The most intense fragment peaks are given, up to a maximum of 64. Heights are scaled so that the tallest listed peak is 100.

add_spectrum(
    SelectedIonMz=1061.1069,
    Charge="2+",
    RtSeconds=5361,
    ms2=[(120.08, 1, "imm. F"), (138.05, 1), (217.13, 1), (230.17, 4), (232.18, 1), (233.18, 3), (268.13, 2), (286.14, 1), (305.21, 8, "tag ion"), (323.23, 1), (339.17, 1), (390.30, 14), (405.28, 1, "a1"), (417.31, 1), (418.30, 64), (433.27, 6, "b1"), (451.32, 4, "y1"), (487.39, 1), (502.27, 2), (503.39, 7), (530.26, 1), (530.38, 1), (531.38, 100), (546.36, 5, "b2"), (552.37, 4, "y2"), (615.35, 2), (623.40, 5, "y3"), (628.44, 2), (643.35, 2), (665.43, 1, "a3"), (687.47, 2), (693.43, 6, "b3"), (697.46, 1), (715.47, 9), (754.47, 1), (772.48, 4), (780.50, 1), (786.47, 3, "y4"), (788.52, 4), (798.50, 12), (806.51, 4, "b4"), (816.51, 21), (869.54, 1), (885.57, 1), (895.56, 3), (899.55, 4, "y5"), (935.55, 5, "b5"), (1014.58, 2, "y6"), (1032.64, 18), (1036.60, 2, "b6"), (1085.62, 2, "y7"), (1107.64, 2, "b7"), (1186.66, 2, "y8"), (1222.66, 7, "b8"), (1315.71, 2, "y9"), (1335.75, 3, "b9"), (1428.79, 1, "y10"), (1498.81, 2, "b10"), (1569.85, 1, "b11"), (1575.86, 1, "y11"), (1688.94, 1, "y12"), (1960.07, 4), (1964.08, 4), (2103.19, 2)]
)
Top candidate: (+304.21)-QLFLETADLYATK(+304.21) 99%
Elemental formula: C86[13C]14H159N17[15N]4O28
Theoretical neutral mass: 2120.2015 Da
Precursor mass error: -1.0 ppm

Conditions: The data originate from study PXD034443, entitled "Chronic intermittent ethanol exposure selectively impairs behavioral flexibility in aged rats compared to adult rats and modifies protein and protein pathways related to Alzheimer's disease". The sample derives from Rattus norvegicus. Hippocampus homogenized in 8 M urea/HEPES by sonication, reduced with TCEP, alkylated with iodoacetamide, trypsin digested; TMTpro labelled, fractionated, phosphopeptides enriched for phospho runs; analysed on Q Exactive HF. Sample conditions: material: hippocampus; time: aged (70 weeks old at start); tmt mix: ethanol gavage and water gavage rats; fraction: 9. Proteolysis was carried out with trypsin. Which instrument? Q Exactive HF.